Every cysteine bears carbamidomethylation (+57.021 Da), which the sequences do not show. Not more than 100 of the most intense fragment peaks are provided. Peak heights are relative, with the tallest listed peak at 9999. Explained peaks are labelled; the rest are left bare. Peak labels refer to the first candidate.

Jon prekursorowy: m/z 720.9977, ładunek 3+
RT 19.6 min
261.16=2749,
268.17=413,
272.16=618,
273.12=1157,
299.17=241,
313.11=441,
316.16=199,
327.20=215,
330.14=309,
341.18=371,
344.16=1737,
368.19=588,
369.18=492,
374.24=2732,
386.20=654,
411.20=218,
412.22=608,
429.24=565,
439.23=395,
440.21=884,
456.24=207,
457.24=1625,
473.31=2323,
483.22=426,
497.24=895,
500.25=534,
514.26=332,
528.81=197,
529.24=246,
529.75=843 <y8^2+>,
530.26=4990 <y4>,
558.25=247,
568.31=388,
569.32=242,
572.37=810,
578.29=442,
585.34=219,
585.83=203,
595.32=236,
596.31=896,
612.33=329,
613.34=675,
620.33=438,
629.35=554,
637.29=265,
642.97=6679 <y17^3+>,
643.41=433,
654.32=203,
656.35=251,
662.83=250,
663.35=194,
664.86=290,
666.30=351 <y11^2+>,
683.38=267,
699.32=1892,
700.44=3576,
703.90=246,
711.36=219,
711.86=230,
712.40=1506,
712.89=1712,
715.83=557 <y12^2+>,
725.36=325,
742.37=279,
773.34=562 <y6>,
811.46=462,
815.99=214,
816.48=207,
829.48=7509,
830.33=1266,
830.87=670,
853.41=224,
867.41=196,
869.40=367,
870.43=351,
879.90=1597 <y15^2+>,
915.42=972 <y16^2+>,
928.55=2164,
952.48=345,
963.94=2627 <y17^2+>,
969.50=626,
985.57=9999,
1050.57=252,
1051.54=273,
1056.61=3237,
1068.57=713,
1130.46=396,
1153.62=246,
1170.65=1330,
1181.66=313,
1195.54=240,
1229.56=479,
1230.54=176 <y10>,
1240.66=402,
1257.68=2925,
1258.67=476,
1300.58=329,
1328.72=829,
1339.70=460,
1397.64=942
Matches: {"SFPAVNDVTGDERQDPREE": "probable"}
Chemical formula: C89H137N27O36
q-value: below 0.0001
Source protein: TIGR04563 family protein (MXAN_4361, Q1D489)
Location: 100-118
Measured neutral mass: 2159.971 Da
Residues whose order the peaks leave open: S1-F2, V5-D7, G10-D11, E12-R13, Q14-D15, P16-E19
Probably co-isolated: IASNAGVEGAVVINK (2+, m/z 721.40): 261.16 y2 | 272.16 b3 | 374.24 y3 | 386.20 b4 | 457.24 b5 | 473.31 y4 | 514.26 b6 | 572.37 y5 | 643.41 y6 | 700.44 y7 | 742.37 b8 | 829.48 y8 | 870.43 b10 | 928.55 y9 | 969.50 b11 | 985.57 y10 | 1056.61 y11 | 1068.57 b12 | 1170.65 y12 | 1257.68 y13 | 1328.72 y14

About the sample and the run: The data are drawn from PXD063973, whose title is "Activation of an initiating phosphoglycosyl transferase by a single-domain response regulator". Species of origin: Myxococcus xanthus DK 1622. Sample details: strain: DK1622 background; material: cells. Enzyme used for proteolysis: trypsin. Note that the data were acquired on Orbitrap Exploris 480 with HCD fragmentation.